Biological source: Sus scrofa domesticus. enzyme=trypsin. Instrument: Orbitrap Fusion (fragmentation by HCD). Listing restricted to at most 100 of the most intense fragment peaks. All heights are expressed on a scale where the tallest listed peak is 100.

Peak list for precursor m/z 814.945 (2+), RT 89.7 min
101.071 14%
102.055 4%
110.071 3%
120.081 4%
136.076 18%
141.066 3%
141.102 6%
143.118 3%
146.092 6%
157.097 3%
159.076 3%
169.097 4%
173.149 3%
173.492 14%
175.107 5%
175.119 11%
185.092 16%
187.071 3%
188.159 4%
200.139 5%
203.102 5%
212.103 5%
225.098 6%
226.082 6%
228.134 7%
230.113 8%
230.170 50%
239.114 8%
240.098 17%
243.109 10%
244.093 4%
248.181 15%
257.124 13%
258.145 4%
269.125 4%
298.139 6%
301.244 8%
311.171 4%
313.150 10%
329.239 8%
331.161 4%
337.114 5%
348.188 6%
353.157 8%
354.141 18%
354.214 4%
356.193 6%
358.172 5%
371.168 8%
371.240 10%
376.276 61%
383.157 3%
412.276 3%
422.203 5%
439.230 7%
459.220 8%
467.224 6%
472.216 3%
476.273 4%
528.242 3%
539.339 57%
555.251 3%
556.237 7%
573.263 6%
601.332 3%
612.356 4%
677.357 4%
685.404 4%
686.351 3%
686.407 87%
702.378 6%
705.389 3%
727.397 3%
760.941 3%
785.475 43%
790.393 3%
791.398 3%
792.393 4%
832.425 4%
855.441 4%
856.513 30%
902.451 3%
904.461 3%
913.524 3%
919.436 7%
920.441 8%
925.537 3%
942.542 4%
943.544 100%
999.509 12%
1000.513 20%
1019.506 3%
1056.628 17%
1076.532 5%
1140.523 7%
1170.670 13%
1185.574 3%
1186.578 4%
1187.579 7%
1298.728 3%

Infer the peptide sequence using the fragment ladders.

Precursor at m/z 814.945 and 2+, hence neutral mass 1627.875 Da.

Starting from water plus a proton (19.018), the y series reads from the C-terminus:
y1 376.276: +357.258 = K(+229.16)
y2 539.339: +163.063 = Y
y3 686.407: +147.068 = F
y4 785.475: +99.068 = V
y5 856.513: +71.038 = A
y6 943.544: +87.031 = S
y7 1056.628: +113.084 = L/I
y8 1170.670: +114.042 = N
y9 1298.728: +128.058 = Q
The last y ion falls 330.15 short of MH+, which corresponds to an open gap

b ions in order from the N-terminus, measured from a proton (1.007):
b2 203.102: +202.095 = possibly A + M, or T + T
b3 331.161: +128.059 = Q
b4 459.220: +128.059 = Q
b5 573.263: +114.043 = N
b6 686.351: +113.088 = L/I

Sequence with mass gaps: [202.095 Da]QQNLSAVFYK[TMT6plex]. L stands for leucine or isoleucine, which have the same mass.

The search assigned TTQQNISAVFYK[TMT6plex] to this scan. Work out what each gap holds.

202.095 Da is TT, whose residues add up to 202.095.
The whole peptide comes to 1627.877 Da, against 1627.875 measured.

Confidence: firm
Fragment assignments: immonium Q at 101.071 | immonium F at 120.081 | immonium Y at 136.076 | SA-H2O internal at 141.066 | SA internal at 159.076 | a2 at 175.107 | b2-H2O at 185.092 | NI-CO internal at 200.139 | b2 at 203.102 | TQ-H2O internal at 212.103 | NI internal at 228.134 | TQ internal at 230.113 | intact tag at 230.170 | QN internal at 243.109 | QQ internal at 257.124 | SAV internal at 258.145 | b3-H2O at 313.150 | b3 at 331.161 | QNI internal at 356.193 | TQQ internal at 358.172 | QQN internal at 371.168 | y1 at 376.276 | b4 at 459.220 | TQQN internal at 472.216 | y2 at 539.339 | b5-H2O at 555.251 | b5-NH3 at 556.237 | b5 at 573.263 | b6 at 686.351 | y3 at 686.407 | y10-NH3++ at 705.389 | y4 at 785.475 | y5 at 856.513 | y6-H2O at 925.537 | y6 at 943.544 | y7 at 1056.628 | y8 at 1170.670 | y9 at 1298.728